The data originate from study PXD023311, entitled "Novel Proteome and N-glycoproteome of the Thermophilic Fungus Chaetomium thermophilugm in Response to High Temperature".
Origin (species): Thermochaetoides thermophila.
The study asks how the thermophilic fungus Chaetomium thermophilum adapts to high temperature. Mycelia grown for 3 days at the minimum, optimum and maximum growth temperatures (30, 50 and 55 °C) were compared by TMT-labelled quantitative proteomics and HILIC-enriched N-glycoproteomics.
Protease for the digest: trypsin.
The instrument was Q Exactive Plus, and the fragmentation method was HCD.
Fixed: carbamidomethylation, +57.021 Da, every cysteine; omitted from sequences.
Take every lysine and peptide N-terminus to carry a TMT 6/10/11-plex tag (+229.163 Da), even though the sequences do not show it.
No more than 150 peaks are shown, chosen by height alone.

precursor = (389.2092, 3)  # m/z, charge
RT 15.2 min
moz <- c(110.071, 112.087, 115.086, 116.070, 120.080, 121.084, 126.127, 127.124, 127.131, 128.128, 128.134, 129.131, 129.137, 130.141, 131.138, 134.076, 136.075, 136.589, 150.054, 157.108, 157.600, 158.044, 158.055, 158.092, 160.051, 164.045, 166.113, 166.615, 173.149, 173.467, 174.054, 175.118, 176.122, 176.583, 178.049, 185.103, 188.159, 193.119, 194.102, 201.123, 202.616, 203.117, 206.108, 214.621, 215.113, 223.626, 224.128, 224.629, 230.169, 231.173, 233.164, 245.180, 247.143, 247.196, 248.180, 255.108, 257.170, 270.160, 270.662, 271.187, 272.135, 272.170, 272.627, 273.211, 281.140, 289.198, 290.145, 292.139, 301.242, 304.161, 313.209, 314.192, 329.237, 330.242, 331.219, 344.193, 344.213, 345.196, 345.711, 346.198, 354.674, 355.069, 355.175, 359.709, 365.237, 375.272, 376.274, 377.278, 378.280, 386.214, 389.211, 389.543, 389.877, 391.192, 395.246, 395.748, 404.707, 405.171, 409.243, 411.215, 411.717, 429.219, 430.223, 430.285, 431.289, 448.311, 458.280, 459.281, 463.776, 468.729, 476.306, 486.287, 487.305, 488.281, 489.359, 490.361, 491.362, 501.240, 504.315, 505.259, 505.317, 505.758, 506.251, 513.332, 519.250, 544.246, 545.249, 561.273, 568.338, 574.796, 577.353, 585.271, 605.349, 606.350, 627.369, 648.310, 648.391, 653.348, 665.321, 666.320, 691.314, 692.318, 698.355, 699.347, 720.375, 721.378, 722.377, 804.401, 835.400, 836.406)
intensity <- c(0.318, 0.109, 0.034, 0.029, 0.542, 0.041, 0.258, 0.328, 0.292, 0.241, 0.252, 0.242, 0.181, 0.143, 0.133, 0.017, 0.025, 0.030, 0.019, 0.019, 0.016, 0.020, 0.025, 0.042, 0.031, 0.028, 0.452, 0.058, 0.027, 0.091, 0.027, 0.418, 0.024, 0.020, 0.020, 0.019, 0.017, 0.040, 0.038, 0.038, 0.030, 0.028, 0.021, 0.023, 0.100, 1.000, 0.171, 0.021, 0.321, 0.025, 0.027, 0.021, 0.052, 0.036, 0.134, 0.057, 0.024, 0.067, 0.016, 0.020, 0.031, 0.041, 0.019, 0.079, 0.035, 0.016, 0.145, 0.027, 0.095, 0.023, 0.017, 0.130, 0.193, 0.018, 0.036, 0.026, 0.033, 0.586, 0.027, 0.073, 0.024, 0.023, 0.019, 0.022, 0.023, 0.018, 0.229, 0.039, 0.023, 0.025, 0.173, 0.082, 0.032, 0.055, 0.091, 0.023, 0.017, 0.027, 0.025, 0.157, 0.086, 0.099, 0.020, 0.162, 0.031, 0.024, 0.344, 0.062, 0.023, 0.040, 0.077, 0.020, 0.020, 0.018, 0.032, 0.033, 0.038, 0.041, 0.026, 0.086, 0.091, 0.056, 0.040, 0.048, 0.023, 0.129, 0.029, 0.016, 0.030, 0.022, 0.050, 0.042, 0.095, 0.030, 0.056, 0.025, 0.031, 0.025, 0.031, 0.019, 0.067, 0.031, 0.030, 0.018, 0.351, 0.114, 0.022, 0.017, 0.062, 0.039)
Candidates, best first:
1) DLFDDRR - secure
Formula: C47[13C]4H81N14[15N]O16 | Matched intensity: 69% | Backbone bonds with an ion: 6 of 6 | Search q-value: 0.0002 | Protein: Splicing factor U2AF subunit (CTHT_0003520, G0RZM8) | Residues: 144-150 | Organism: Chaetomium thermophilum | Measured neutral mass: 1164.606 Da | Order not fixed by the main ion series: none
Ions assigned: immonium R-NH3 112.087; immonium F 120.080; immonium F iso1 121.084; reporter ion 126.127; reporter ion 127.124; reporter ion 127.131; reporter ion 128.128; reporter ion 128.134; reporter ion 129.131; reporter ion 129.137; reporter ion 130.141; reporter ion 131.138; y1-H2O 157.108; y2-NH3++ 157.600; y1-NH3 158.092; y2++ 166.113; y2++ iso1 166.615; y1 175.118; y1 iso1 176.122; y3-H2O++ 214.621; y3-NH3++ 215.113; y3++ 223.626; y3++ iso1 224.128; y3++ iso2 224.629; cleaved tag 230.169; cleaved tag iso1 231.173; y4-H2O++ 272.135; y4-NH3++ 272.627; y4++ 281.140; y2-H2O 313.209; y2-NH3 314.192; y2 331.219; b1 345.196; b1 iso1 346.198; y5++ 354.674; y5++ iso1 355.175; precursor+++ 389.211; precursor+++ iso1 389.543; precursor+++ iso2 389.877; y6++ 411.215; y6++ iso1 411.717; y3-NH3 429.219; y3-NH3 iso1 430.223; a2 430.285; a2 iso1 431.289; b2 458.280; b2 iso1 459.281; y4-NH3 544.246; y4-NH3 iso1 545.249; y4 561.273; a3 577.353; b3 605.349; b3 iso1 606.350; y5-NH3 691.314; y5-NH3 iso1 692.318; b4 720.375; b4 iso1 721.378; b4 iso2 722.377; y6-NH3 804.401; b5 835.400; b5 iso1 836.406